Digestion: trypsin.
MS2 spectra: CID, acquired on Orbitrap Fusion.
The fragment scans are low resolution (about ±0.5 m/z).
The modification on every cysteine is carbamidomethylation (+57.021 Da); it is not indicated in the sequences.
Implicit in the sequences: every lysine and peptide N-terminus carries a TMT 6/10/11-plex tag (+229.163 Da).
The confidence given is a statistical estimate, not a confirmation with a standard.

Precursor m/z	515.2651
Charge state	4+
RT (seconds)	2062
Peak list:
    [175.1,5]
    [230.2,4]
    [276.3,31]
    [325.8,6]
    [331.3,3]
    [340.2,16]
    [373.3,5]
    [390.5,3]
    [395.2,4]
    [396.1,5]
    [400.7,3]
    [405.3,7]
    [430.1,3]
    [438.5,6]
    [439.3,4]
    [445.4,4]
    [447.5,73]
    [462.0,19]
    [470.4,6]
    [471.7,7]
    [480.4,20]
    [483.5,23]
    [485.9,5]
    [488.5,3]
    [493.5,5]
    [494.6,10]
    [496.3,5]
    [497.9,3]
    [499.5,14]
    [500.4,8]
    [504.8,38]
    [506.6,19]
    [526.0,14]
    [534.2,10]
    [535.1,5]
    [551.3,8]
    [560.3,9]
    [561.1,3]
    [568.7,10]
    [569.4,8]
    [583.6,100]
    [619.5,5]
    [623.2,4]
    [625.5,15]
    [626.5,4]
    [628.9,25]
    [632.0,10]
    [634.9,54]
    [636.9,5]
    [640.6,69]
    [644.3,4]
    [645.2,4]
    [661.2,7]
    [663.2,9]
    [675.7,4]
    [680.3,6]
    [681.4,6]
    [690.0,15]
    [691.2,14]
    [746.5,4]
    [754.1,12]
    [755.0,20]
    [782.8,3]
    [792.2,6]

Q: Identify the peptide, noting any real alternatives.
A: RYEMLQDNVEGYRR
Conf.: 99%
Not ruled out: none

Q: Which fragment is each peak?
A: 175.1 -> y1+, 551.3 -> y4+, 276.3 -> y4++, 680.3 -> y5+, 447.5 -> y7++, 504.8 -> y8++, 568.7 -> y9++, 625.5 -> y10++, 462.0 -> b5++, 526.0 -> b6++, 583.6 -> b7++, 640.6 -> b8++, 690.0 -> b9++, 782.8 -> b11++, 628.9 -> b13+++, 534.2 -> y4-NH3+, 663.2 -> y5-NH3+

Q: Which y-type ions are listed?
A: y1, y4, y5, y7, y8, y9 and y10.

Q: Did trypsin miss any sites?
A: The number of missed sites is 2: after R1 and R13.

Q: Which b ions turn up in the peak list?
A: b5, b6, b7, b8, b9, b11 and b13.

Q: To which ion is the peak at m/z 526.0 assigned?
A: Peak at m/z 526.0, assigned b6++: the first 6 residues (RYEMLQ), charge 2+.